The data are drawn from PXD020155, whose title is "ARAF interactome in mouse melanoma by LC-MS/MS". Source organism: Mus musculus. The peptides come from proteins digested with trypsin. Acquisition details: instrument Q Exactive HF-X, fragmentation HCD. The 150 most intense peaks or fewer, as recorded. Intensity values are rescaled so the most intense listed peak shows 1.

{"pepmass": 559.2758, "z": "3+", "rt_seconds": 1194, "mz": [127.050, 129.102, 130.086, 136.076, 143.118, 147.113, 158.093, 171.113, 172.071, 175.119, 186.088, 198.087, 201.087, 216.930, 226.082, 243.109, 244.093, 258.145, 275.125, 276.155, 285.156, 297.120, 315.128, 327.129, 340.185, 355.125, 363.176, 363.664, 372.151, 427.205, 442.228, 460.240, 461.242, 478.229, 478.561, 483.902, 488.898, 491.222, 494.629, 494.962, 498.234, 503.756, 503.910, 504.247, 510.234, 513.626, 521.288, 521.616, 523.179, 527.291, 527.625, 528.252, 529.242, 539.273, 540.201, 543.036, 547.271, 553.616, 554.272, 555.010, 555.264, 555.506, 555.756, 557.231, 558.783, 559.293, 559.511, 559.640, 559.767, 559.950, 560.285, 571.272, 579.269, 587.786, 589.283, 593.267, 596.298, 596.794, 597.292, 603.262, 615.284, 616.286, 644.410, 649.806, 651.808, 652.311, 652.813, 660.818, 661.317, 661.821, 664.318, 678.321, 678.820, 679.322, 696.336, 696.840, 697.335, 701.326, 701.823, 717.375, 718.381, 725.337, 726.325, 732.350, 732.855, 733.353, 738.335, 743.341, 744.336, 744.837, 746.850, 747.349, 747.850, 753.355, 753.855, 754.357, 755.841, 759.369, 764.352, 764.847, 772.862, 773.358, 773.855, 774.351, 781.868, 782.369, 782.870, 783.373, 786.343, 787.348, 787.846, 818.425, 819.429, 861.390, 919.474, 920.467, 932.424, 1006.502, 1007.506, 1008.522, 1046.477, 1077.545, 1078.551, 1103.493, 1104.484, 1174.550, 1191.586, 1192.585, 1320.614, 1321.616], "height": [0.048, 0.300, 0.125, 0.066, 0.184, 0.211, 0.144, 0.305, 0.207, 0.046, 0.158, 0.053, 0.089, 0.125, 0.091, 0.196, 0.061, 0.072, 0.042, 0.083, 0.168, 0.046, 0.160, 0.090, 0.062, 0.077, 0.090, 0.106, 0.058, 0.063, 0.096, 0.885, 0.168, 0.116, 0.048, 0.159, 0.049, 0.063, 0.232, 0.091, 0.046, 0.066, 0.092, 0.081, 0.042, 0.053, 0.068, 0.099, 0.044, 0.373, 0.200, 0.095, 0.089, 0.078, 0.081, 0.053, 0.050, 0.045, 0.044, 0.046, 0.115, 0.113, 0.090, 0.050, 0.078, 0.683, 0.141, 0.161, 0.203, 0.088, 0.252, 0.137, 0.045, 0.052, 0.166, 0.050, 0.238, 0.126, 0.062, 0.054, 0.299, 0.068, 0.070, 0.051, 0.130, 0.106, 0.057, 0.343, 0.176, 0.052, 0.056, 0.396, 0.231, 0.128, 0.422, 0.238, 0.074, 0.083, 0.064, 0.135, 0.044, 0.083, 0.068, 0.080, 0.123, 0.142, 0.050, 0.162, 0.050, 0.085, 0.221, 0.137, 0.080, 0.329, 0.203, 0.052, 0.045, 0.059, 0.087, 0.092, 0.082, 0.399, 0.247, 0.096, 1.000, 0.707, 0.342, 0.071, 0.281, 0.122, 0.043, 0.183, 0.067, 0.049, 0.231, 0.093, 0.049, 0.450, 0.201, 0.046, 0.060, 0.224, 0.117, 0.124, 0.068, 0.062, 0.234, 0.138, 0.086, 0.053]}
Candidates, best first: {"IGNAENASTTKEPSEK": 0.99}
Modified residues: none; Theoretical neutral mass: 1674.8061 Da; Mass error: -0.3 ppm; Explained intensity: 56%; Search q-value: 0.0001; From protein: E3 ubiquitin-protein ligase RBBP6 (Rbbp6, P97868); Protein positions: 1220-1235; Protein's organism: Mus musculus; Precursor neutral mass: 1674.806 Da
Identified fragments:
mz,ion
129.10,y1-H2O
130.09,y1-NH3
143.12,a2
147.11,y1
158.09,NA-CO internal
171.11,b2
172.07,GN internal
186.09,NA internal
201.09,AE internal
226.08,EN-H2O internal
243.11,GNA internal
244.09,EN internal
258.15,y2-H2O
276.16,y2
285.16,b3
297.12,NAE-H2O internal
315.13,NAE internal
372.15,GNAE internal
442.23,y4-H2O
460.24,y4
461.24,y4 M+1
503.76,y9²⁺
539.27,y10²⁺
571.27,y5-H2O
587.79,y11-NH3²⁺
589.28,y5
596.30,y11²⁺
596.79,y11²⁺ M+1
597.29,y11²⁺ M+2
651.81,y12-H2O²⁺
652.31,y12-H2O²⁺ M+1
652.81,y12-H2O²⁺ M+2
660.82,y12²⁺
661.32,y12²⁺ M+1
661.82,y12²⁺ M+2
696.34,y13²⁺
696.84,y13²⁺ M+1
717.38,y6
718.38,y6 M+1
744.84,y14-NH3²⁺
753.36,y14²⁺
753.86,y14²⁺ M+1
754.36,y14²⁺ M+2
772.86,y15-H2O²⁺
773.36,y15-NH3²⁺
773.86,y15-NH3²⁺ M+1
774.35,y15-NH3²⁺ M+2
781.87,y15²⁺
782.37,y15²⁺ M+1
782.87,y15²⁺ M+2
783.37,y15²⁺ M+3
818.43,y7
819.43,y7 M+1
919.47,y8
1006.50,y9
1007.51,y9 M+1
1077.55,y10
1078.55,y10 M+1
1174.55,y11-NH3
1191.59,y11
1192.59,y11 M+1